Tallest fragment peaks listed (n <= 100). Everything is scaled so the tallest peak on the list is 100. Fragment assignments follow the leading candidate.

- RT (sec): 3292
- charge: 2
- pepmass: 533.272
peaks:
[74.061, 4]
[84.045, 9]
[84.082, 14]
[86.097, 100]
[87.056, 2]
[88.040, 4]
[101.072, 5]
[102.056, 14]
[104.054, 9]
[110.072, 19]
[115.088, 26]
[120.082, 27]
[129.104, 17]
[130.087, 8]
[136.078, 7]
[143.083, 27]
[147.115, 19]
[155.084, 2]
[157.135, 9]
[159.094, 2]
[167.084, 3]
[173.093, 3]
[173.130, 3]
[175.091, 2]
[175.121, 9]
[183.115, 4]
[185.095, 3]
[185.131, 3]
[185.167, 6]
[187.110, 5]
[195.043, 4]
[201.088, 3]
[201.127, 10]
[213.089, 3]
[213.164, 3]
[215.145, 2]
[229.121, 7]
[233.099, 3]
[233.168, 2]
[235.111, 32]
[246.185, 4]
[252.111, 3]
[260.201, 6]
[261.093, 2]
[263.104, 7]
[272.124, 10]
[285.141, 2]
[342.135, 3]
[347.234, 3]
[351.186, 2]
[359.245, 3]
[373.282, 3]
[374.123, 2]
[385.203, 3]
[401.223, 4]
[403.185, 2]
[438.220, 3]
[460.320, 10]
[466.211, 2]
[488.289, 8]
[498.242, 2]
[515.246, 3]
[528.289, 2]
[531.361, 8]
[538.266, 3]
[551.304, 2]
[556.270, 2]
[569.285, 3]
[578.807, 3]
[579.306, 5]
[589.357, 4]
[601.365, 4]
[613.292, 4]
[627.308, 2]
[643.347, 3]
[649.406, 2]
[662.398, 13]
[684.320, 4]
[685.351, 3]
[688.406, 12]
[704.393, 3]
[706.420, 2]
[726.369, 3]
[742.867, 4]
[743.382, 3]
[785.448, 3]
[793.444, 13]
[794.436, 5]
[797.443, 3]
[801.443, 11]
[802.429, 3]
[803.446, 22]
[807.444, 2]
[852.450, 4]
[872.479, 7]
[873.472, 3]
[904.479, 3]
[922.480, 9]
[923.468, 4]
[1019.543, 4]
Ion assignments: y1+ +R (175.121) | y3+ +AL (359.245) | y4+ +E (488.289) | y6+ +SL (688.406) | b2+ +DF (263.104) | a1+ (88.040) | a2+ (235.111) | Imm-E-H2O (84.045) | Imm-L/I (86.097) | Imm-E (102.056) | Imm-F (120.082)
Possible sequences:
#1 DFDSLEALR [high, 85%]
#2 anything else [very low, 15%]
Monoisotopic mass: 1064.5138 Da
Matched intensity: 31%
Bond coverage: 5 of 8
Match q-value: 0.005
Source protein: Ran GTPase-activating protein 1 (RANGAP1, P46060)
Protein positions: 47-55
Protein's organism: Homo sapiens
Observed mass: 1064.529 Da
Cleavage: one end was not made by the enzyme

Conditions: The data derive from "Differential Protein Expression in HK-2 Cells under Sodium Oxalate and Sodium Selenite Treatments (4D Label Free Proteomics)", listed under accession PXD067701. Material from Homo sapiens was analysed. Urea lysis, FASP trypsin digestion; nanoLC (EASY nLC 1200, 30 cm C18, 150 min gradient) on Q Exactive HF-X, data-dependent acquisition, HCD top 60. Experimental condition: strain: HK-2; material: cells. Enzyme: trypsin. Fragmentation by HCD.